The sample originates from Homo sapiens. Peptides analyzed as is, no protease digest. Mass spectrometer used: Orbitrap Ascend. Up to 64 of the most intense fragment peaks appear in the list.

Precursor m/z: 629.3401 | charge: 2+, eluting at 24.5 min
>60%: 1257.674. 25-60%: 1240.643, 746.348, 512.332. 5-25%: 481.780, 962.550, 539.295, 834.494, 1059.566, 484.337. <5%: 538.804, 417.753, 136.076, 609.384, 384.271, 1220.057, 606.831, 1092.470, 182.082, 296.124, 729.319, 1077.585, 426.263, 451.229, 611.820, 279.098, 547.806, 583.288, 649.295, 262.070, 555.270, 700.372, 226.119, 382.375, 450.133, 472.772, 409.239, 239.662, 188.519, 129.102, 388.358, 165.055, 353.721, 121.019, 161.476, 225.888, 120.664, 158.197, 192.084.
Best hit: RKVQPPQQNY
ID confidence: 0.99
Theoretical neutral mass: 1256.6626 Da | Mass error: +2.4 ppm | Matched intensity: 74% | Bonds covered: 7 of 9 | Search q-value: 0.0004 | Source protein: MAP3K12-binding inhibitory protein 1 (MBIP, Q9NS73) | Protein positions: 303-312 | Protein's organism: Homo sapiens
Identified fragments:
  136.076 imm(Y)
  182.082 y1+
  226.119 int(QP)
  279.098 y2-NH3+
  296.124 y2+
  353.721 b6++
  384.271 b3+
  409.239 b7-NH3++
  417.753 b7++
  451.229 int(QPPQ)
  472.772 b8-H2O++
  481.780 b8++
  484.337 a4+
  512.332 b4+
  538.804 b9++
  609.384 b5+
  649.295 y5+
  729.319 y6-NH3+
  746.348 y6+
  834.494 b7+
  962.550 b8+
  1059.566 b9-NH3+
  1257.674 precursor+